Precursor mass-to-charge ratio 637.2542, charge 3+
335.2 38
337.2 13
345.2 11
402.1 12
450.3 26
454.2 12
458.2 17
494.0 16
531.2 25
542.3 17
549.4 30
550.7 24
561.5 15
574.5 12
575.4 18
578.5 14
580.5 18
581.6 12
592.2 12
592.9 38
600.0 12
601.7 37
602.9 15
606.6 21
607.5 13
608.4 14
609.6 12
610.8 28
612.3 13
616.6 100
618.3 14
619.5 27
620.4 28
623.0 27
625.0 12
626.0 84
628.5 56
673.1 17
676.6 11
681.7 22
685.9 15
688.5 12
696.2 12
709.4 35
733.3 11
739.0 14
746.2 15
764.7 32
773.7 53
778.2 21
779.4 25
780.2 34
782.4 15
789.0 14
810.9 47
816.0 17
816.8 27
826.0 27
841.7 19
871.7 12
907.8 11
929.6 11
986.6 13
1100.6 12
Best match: [Carbamidomethyl]-C[Carbamidomethyl]FDKFC[Carbamidomethyl]ANTC[Carbamidomethyl]VDC[Carbamidomethyl]R
Certainty: 0.55
Could also be: C[Carbamidomethyl]FDK[Carbamidomethyl]FC[Carbamidomethyl]ANTC[Carbamidomethyl]VDC[Carbamidomethyl]R [0.15]
Fragment matches, assuming the first:
- 335.2: y2
- 337.2: a2
- 450.3: y3
- 458.2: b6²⁺
- 494.0: b7²⁺
- 549.4: y4
- 550.7: b8²⁺
- 578.5: y9²⁺
- 601.7: b9²⁺
- 608.4: b4
- 681.7: b10²⁺
- 709.4: y5
- 773.7: y12²⁺
- 986.6: b7
- 1100.6: b8

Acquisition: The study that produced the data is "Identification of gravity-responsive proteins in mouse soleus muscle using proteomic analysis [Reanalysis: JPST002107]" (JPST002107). The specimen is from Mus musculus. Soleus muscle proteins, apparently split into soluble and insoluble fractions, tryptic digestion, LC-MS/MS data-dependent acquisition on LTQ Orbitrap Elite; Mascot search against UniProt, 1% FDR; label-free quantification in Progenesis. Proteins were digested with trypsin. Recorded with CID fragmentation (instrument: LTQ Orbitrap Elite). Expect fragment mass errors of up to 0.5 m/z.